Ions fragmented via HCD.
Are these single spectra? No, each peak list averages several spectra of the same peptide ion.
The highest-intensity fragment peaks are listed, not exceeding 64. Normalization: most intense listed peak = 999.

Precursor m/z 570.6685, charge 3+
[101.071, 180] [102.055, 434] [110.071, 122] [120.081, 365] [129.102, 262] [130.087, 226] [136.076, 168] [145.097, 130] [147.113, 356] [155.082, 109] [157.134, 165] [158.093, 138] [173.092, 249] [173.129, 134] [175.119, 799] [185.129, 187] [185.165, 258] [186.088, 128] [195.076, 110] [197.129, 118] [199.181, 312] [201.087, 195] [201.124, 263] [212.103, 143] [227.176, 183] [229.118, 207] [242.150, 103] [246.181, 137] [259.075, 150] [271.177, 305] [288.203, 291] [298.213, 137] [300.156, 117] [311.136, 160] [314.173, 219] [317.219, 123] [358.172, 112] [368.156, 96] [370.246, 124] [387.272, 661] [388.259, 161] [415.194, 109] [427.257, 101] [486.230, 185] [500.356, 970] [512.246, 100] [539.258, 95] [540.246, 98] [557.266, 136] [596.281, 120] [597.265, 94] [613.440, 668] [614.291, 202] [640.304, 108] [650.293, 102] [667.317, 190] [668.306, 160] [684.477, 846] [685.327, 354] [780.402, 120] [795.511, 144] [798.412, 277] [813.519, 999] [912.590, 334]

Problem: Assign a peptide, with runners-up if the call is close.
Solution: ATGQQAGALVEALLVLR
How sure: 0.99
Next best: none

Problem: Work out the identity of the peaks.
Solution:
imm(Q): 101.071
imm(E): 102.055
a2: 145.097
b2-H2O: 155.082
internal AL-CO: 157.134
y1-NH3: 158.093
b2: 173.092
y1: 175.119
internal AL: 185.129
internal GQ: 186.088
internal LL-CO: 199.181
internal EA: 201.087
internal VE-CO: 201.124
b3-H2O: 212.103
internal LL: 227.176
internal VE: 229.118
internal GAL: 242.150
y2-NH3: 271.177
y2: 288.203
internal ALL: 298.213
internal VEA: 300.156
internal EAL: 314.173
b4: 358.172
y3-NH3: 370.246
y3: 387.272
internal TGQQ: 415.194
internal EALL: 427.257
b5: 486.230
y4: 500.356
b6-H2O: 539.258
b6-NH3: 540.246
b6: 557.266
b7-H2O: 596.281
b7-NH3: 597.265
y5: 613.440
b7: 614.291
b8-H2O: 667.317
b8-NH3: 668.306
y6: 684.477
b8: 685.327
b9-H2O: 780.402
y7-H2O: 795.511
b9: 798.412
y7: 813.519
y8: 912.590

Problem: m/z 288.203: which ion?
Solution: For m/z 288.203, the assignment is y2: the last 2 residues (LR), charge 1+.

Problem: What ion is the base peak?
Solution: The peak at m/z 813.519 is y7: the last 7 residues (EALLVLR), charge 1+.